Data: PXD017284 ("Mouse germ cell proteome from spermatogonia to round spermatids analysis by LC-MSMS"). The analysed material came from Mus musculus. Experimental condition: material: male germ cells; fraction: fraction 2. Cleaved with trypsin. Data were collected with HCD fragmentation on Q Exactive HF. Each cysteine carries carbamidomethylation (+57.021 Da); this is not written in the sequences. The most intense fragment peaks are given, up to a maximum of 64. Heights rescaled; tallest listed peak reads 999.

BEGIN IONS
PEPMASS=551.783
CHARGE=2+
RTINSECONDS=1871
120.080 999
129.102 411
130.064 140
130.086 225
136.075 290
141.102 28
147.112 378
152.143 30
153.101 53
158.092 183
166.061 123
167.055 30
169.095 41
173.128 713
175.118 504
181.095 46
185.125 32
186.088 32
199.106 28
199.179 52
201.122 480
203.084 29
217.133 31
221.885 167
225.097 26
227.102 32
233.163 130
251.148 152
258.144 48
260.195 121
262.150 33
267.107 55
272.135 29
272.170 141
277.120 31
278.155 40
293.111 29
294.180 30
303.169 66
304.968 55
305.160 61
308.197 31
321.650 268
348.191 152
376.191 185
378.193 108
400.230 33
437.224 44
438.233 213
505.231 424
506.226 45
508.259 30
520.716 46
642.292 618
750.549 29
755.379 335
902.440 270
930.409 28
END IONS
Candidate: SLFIHESNR
Chance of being right: 99%
Chemical formula: C48H75N15O15
Theoretical neutral mass: 1101.5567 Da
Bonds covered: 6 of 8
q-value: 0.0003
From protein: SMC5-SMC6 complex localization factor protein 2 (Slf2, Q6P9P0)
Residues: 175-183
Species: Mus musculus
Observed mass: 1101.551 Da
Peak labels: [(120.080, "imm(F)"), (158.092, "y1-NH3"), (173.128, "a2"), (175.118, "y1"), (201.122, "b2"), (251.148, "int. IH"), (267.107, "int. HE"), (272.135, "y2-NH3"), (321.650, "y5++"), (348.191, "b3"), (376.191, "y3"), (378.193, "y6++"), (505.231, "y4"), (642.292, "y5"), (755.379, "y6"), (902.440, "y7")]